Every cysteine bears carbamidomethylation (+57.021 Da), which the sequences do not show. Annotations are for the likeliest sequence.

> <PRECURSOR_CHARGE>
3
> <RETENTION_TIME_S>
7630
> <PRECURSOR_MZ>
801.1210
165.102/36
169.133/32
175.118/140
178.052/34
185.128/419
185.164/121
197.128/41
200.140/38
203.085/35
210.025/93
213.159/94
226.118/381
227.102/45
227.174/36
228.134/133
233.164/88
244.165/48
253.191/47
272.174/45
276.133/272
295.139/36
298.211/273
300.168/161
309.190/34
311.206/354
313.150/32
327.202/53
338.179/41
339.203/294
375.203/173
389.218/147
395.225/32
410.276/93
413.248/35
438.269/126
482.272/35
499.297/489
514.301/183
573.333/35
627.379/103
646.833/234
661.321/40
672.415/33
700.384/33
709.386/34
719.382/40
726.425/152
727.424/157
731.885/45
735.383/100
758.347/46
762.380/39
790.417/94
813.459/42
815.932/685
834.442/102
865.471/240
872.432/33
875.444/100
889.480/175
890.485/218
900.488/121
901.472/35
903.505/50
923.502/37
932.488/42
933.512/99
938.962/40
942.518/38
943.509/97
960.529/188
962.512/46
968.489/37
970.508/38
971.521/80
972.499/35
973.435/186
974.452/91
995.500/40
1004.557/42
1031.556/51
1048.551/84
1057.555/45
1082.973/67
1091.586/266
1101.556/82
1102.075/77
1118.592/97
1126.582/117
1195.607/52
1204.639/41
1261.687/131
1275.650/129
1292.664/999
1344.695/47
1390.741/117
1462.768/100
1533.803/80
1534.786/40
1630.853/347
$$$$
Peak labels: 735.383 -> y6 | 834.442 -> y7 | 933.512 -> y8 | 1048.551 -> y9 | 1195.607 -> y10 | 1292.664 -> y11 | 646.833 -> y11^2 | 1462.768 -> y13 | 731.885 -> y13^2 | 1533.803 -> y14 | 1630.853 -> y15 | 815.932 -> y15^2 | 865.471 -> y16^2 | 185.128 -> b2 | 298.211 -> b3 | 573.333 -> b5 | 389.218 -> y3-NH3 | 1275.650 -> y11-NH3 | 970.508 -> y18-NH3^2 | 226.118 -> internal-PAG | 327.202 -> internal-QVV | 339.203 -> internal-PAGL | 375.203 -> internal-FQV
Shortlist:
  ALLFQVVPAGLPFDVVNQSMKK 90%
Mods: none
Theoretical neutral mass: 2400.3239 Da
Precursor mass error: +7.2 ppm
Matched intensity: 43%
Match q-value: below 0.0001
Source protein: DNA-directed RNA polymerase subunit beta' (rpoC, Q9HWC9)
Protein positions: 577-598
Taxon: Pseudomonas aeruginosa
Measured neutral mass: 2400.341 Da
Order not shown by the fragments: A1-L2, F4-Q5, G10-L11, N17-K22
Looks chimeric with: LWLTWQIDPQSAAYNIPGGLR (3+, m/z 800.42): 175.118 -> y1 | 300.168 -> b2 | 499.297 -> y5 | 514.301 -> b4 | 700.384 -> b5 | 726.425 -> y7 | 889.480 -> y8 | 960.529 -> y9 | 1031.556 -> y10 | 1118.592 -> y11

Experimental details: The material is from Pseudomonas aeruginosa PAO1. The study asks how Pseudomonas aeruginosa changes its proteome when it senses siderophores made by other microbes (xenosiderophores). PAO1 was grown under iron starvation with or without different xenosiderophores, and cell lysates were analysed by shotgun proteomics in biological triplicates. Recorded for this sample: strain: PAO1; material: cell lysate; medium: iron-starvation medium. The protease used was trypsin. Instrument = Q Exactive.